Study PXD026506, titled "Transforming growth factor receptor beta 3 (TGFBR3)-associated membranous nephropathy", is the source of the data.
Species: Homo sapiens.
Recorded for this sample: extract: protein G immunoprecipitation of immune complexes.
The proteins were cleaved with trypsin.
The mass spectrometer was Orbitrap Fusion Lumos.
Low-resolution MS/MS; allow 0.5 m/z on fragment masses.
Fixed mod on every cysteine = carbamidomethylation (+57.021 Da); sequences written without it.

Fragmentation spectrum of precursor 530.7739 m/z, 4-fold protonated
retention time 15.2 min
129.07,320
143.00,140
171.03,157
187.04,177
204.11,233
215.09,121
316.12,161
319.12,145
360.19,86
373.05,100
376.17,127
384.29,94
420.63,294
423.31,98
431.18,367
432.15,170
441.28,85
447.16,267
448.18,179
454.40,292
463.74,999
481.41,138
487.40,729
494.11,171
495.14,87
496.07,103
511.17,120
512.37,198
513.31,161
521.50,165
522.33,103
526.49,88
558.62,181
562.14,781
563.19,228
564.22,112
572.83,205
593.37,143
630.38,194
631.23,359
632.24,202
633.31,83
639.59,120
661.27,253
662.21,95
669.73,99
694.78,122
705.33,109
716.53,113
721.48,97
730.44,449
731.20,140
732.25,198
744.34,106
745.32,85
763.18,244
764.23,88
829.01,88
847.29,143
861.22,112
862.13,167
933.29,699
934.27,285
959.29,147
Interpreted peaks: y1-H2O (129.07) | y7++ or b8++ (431.18) | y11++ or b12++ (630.38) | y6-H2O or y13++ (730.44) | b8 or y7 (861.22) | precursor-H2O++++ (526.49)
Possible identities:
- EQLDSSNSTIAILQTEKDK 40%
Measured neutral mass: 2119.066 Da